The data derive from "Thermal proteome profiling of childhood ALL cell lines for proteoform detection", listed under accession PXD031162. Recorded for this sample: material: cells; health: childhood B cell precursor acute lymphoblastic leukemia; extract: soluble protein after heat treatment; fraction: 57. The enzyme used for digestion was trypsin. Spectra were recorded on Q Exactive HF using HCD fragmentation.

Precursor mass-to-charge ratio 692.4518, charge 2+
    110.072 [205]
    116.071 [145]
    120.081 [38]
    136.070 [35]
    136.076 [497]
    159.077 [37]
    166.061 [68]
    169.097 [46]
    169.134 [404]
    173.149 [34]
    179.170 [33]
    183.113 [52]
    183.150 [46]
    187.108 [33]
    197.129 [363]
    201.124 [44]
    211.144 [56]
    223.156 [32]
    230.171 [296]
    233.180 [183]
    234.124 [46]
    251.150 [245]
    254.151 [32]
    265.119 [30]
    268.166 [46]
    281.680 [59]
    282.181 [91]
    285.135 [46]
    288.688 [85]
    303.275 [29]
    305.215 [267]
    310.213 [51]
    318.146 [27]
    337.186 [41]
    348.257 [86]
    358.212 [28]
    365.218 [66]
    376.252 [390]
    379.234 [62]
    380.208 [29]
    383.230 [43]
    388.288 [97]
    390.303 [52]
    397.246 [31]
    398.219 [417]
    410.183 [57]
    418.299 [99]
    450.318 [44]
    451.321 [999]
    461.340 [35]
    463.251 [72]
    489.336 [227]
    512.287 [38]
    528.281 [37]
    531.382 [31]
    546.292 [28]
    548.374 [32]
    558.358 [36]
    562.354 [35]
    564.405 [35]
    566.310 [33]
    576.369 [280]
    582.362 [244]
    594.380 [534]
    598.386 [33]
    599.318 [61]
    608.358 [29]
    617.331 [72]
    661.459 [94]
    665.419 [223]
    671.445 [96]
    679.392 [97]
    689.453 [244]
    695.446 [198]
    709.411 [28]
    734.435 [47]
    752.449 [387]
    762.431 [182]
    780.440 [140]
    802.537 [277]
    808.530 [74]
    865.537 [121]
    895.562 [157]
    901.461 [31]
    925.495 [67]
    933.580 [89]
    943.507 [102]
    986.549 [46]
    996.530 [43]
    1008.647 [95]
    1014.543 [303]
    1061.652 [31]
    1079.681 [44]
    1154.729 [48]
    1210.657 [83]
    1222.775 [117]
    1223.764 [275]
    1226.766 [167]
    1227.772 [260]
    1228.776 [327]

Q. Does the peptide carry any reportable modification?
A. Yes, it carries a TMTpro tag on the N-terminus and a TMTpro tag on K7.

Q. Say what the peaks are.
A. 451.321 is y1 | 582.362 is y2 | 695.446 is y3 | 808.530 is y4 | 895.562 is y5 | 1008.647 is y6 | 376.252 is b1 | 489.336 is b2 | 576.369 is b3 | 689.453 is b4 | 802.537 is b5 | 933.580 is b6 | 558.358 is b3-H2O | 671.445 is b4-H2O | 348.257 is a1 | 461.340 is a2 | 548.374 is a3 | 661.459 is a4 | 305.215 is cleaved tag

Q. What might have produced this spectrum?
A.
* (+304.21)-AISILMK(+304.21) - 0.98

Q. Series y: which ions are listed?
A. y1, y2, y3, y4, y5 and y6.

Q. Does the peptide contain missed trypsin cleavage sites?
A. None.